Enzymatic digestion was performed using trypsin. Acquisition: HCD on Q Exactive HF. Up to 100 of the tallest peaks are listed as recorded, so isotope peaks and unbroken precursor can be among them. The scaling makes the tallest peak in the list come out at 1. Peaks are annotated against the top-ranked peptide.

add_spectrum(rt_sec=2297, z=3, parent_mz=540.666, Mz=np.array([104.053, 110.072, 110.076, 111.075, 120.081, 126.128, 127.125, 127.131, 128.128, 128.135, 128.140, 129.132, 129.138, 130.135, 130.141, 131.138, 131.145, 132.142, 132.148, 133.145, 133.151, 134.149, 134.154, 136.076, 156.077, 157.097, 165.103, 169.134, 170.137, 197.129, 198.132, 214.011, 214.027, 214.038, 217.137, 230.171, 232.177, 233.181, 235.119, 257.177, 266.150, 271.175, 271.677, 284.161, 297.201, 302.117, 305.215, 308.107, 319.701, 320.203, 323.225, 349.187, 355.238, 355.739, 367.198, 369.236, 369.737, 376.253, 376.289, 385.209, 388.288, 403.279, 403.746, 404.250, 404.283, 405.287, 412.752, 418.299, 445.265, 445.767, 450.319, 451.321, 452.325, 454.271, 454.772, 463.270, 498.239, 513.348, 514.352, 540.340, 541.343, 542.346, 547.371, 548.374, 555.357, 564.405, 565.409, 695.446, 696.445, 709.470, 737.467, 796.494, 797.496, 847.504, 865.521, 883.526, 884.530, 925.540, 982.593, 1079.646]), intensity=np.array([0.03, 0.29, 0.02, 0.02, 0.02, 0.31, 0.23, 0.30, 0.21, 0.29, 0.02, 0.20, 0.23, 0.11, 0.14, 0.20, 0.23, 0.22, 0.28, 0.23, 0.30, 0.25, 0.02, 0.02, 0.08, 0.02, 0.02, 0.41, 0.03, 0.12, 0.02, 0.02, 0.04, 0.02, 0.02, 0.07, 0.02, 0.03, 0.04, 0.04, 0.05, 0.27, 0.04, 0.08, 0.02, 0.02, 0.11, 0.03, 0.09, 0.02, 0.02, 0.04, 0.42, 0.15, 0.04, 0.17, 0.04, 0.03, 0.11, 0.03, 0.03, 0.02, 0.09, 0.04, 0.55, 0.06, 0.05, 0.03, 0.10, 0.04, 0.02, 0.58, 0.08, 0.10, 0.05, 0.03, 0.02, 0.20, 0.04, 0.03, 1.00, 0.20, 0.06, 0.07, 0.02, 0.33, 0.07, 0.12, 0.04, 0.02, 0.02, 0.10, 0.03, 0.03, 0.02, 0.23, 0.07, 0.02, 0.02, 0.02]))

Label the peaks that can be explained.
y1 +K[+304.2071] = 451.321 | y2 +I = 564.405 | y3 +M = 695.446 | y4 +T = 796.494 | y5 +S = 883.526 | y6 +V = 982.593 | y7 +P = 1079.646 | b1 +[+304.2071]-V = 404.283 | b2++ +H = 271.175 | b3++ +P = 319.701 | b4 +V = 737.467 | b4++ = 369.236 | b5++ +S = 412.752 | b6 +T = 925.540 | b6++ = 463.270 | y5-H2O = 865.521 | b5-H2O++ = 403.746 | b6-H2O++ = 454.271 | a1 = 376.289 | a2 = 513.348 | a4 = 709.470 | int(PV-CO) = 169.134 | int(PV) = 197.129 | int(HP) = 235.119 | int(PVS-H2O) = 266.150 | int(PVS) = 284.161 | int(PVST) = 385.209 | imm M = 104.053 | imm H = 110.072 | tag ion = 305.215 | reporter = 126.128 | reporter = 127.125 | reporter = 127.131 | reporter = 128.128 | reporter = 128.135 | reporter = 128.140 | reporter = 129.132 | reporter = 129.138 | reporter = 130.135 | reporter = 130.141 | reporter = 131.138 | reporter = 131.145 | reporter = 132.142 | reporter = 132.148 | reporter = 133.145 | reporter = 133.151 | reporter = 134.149 | reporter = 134.154 | imm H iso1 = 111.075 | int(PV-CO) iso1 = 170.137 | int(PV) iso1 = 198.132 | b2++ iso1 = 271.677 | b3++ iso1 = 320.203 | b4++ iso1 = 369.737 | b5-H2O++ iso1 = 404.250 | b1 iso1 = 405.287 | y1 iso1 = 452.325 | b6-H2O++ iso1 = 454.772 | a2 iso1 = 514.352 | y2 iso1 = 565.409 | y3 iso1 = 696.445 | y4 iso1 = 797.496 | y5 iso1 = 884.530

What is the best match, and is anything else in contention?
[+304.2071]-VHPVSTMIK[+304.2071]
Probability correct: 99%

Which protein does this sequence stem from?
L-lactate dehydrogenase A chain (LDHA, P00338), residues 270 to 278.

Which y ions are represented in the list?
y1, y2, y3, y4, y5, y6 and y7.